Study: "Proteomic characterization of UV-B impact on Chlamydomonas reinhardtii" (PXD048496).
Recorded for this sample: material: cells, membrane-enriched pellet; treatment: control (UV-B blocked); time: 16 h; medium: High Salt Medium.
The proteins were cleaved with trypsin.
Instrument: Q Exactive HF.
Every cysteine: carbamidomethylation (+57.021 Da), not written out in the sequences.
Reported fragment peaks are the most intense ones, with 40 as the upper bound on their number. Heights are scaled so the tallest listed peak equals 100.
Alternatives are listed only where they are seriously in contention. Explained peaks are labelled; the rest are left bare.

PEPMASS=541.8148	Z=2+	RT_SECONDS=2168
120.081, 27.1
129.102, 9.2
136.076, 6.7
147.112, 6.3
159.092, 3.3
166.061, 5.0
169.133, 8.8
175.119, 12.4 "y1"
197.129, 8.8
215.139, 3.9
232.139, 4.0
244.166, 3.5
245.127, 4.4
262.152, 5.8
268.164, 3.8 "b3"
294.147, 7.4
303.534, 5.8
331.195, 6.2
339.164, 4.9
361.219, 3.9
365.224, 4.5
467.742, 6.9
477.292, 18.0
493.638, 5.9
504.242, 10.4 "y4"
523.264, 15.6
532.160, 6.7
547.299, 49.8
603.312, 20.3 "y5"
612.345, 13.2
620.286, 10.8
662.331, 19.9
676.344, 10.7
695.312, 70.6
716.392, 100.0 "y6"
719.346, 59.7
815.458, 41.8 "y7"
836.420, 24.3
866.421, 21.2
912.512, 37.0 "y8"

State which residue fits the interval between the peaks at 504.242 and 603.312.
Taking the difference yields 99.070, in agreement with valine (V), residue mass 99.068.

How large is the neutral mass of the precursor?
1081.615 Da, from (m/z − 1.00728) × 2.

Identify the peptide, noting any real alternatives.
GIPVLVEAER
Match probability: 99%

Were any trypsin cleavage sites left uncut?
Missed cleavages: none.